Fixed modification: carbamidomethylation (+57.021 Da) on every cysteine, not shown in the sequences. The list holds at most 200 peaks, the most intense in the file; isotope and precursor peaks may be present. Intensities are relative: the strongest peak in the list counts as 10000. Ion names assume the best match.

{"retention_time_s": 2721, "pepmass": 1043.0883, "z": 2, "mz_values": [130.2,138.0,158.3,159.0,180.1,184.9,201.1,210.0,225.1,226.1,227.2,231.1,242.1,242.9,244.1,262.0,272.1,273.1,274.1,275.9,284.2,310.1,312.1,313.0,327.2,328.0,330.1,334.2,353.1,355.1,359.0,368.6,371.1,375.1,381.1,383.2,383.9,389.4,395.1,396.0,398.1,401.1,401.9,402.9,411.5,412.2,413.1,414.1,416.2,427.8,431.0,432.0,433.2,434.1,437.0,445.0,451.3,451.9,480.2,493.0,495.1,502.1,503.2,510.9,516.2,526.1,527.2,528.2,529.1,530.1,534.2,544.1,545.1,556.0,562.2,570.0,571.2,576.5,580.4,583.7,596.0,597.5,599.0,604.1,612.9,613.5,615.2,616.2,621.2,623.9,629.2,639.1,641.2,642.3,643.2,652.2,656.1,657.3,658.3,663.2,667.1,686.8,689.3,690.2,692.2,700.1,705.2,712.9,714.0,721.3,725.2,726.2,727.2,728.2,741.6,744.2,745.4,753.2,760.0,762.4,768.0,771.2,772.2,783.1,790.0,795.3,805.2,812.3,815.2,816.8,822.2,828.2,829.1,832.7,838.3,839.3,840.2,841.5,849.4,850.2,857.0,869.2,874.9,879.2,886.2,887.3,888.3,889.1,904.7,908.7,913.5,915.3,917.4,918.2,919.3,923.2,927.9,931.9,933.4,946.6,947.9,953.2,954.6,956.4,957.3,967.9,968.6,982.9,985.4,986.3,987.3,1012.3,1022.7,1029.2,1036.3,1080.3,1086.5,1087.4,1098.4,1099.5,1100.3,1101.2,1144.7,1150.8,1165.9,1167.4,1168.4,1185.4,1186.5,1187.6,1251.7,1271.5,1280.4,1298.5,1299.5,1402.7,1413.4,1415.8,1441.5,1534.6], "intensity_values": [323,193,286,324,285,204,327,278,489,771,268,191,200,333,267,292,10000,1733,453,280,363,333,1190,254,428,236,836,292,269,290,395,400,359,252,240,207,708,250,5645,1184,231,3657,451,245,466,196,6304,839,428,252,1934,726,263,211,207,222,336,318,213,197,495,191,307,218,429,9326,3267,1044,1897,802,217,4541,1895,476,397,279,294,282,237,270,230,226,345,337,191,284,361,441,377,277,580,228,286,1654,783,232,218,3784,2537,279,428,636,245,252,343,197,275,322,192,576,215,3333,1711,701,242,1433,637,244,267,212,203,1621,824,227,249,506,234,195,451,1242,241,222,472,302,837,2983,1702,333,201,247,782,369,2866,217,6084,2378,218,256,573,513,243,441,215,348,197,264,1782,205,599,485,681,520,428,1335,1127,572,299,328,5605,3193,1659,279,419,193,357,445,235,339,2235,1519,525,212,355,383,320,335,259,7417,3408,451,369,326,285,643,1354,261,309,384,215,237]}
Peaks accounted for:
m/z 629.2: y5
m/z 985.4: y8
m/z 1098.4: y9
m/z 1185.4: y10
m/z 431.0: b4
m/z 544.1: b5
m/z 771.2: b7
m/z 184.9: b2-18
m/z 413.1: b4-18
m/z 526.1: b5-18
m/z 641.2: b6-17
m/z 753.2: b7-18
m/z 414.1: b4-18 isotope
m/z 432.0: b4 isotope
m/z 527.2: b5-18 isotope
m/z 545.1: b5 isotope
m/z 772.2: b7 isotope
m/z 986.3: y8 isotope
m/z 1099.5: y9 isotope
m/z 1186.5: y10 isotope
Likeliest peptide: MAEVLNLESIISRLLEVR 0.95
Chemical formula: C91H161N25O28S
Calculated mass: 2084.1664 Da
Precursor error: -2.1 ppm
Backbone bonds with an ion: 7 of 17
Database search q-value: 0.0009
Observed mass: 2084.162 Da

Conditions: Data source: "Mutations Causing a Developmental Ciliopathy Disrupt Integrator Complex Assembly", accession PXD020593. Species in the dataset: Drosophila melanogaster and Homo sapiens. Conditions of this sample: strain: S2. Enzyme: trypsin. MS used: Orbitrap Fusion. Fragment tolerance: 0.5 m/z.